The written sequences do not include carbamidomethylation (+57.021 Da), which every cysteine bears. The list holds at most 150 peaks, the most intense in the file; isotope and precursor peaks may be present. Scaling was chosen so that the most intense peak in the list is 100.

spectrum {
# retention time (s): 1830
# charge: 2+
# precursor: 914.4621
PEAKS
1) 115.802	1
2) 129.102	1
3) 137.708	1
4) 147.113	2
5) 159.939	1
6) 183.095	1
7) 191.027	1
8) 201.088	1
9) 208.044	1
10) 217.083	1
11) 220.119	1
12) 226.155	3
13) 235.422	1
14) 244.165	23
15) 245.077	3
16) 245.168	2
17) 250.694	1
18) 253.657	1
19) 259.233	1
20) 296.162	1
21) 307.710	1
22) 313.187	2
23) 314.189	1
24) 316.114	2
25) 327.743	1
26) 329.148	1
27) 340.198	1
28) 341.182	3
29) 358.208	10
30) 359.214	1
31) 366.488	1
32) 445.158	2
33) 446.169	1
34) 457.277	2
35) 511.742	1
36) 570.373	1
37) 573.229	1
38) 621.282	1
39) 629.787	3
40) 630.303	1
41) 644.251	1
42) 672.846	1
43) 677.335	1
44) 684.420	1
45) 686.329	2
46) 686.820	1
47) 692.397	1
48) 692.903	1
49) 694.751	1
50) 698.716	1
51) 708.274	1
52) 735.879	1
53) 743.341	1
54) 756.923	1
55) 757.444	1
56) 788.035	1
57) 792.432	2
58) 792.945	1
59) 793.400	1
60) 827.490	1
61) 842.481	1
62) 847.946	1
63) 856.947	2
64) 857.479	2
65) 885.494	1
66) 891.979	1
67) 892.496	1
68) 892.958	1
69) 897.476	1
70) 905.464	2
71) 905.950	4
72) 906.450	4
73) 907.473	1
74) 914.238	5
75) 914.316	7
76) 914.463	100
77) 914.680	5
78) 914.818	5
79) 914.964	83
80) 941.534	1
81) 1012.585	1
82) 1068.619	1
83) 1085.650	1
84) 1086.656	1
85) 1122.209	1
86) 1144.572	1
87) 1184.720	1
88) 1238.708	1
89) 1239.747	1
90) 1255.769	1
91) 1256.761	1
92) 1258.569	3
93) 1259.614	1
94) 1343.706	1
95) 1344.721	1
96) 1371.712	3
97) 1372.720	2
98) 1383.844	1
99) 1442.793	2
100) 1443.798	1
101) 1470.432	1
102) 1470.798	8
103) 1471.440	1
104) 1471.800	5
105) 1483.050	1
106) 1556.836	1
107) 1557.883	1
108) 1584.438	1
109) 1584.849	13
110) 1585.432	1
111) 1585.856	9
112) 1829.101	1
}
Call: DEAEQAVSRSANLVNPK (confidence 99%)
Mods: none
Explained intensity: 71%
Bond coverage: 11 of 16
Source protein: Proline-serine-threonine phosphatase-interacting protein 2 (PSTPIP2, Q9H939)
Protein's organism: Homo sapiens
Observed mass: 1826.910 Da
Peak identities: y1-H2O+ = 129.102; y1+ = 147.113; int(EA) = 201.088; a2+ = 217.083; y2-H2O+ = 226.155; y2+ = 244.165; b2+ = 245.077; y2+ isotope = 245.168; b3+ = 316.114; int(AEQ) = 329.148; y3-H2O+ = 340.198; y3-NH3+ = 341.182; y3+ = 358.208; y3+ isotope = 359.214; b4+ = 445.158; y4+ = 457.277; b12-NH3++ = 621.282; b12++ = 629.787; b6+ = 644.251; b13++ = 686.329; y13++ = 692.397; y13++ isotope = 692.903; y15++ = 792.432; y8+ = 842.481; y16-H2O++ = 847.946; y16++ = 856.947; precursor-H2O++ = 905.464; precursor-NH3++ = 905.950; precursor-NH3++ isotope = 906.450; precursor++ = 914.463; precursor++ isotope = 914.964; b12+ = 1258.569

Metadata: Taxonomy: Homo sapiens. The proteins underwent trypsin digestion. Fragmentation | HCD.